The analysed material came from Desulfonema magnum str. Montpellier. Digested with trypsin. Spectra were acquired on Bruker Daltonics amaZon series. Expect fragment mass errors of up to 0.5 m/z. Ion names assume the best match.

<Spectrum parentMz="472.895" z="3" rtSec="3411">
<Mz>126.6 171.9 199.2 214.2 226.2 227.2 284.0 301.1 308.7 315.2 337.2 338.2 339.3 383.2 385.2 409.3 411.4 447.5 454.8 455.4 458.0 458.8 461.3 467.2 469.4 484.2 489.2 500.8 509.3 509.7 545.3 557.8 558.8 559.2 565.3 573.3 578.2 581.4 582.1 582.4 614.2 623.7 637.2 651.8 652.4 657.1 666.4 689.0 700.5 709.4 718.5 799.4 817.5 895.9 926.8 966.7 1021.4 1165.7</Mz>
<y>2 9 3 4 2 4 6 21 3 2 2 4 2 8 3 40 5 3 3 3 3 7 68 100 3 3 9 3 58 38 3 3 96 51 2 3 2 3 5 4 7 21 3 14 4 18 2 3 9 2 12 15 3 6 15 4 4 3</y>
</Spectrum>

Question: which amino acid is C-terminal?
Lysine (K)

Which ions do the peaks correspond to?
y6^2+ 409.3
y7^2+ 458.8
y8^2+ 509.3
y9^2+ 558.8
y10^2+ 623.7
y11^2+ 651.8
b2 171.9
b3 or b6^2+ 301.1

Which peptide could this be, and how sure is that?
NGEVTVPEC[+57.0215]FHK, very strong, 99%

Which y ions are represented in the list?
y6, y7, y8, y9, y10 and y11.

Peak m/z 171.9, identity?
The ion b2 gives the peak at m/z 171.9; it corresponds to the first 2 residues (NG), charge 1+.

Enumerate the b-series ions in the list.
b2.

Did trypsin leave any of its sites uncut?
It has none.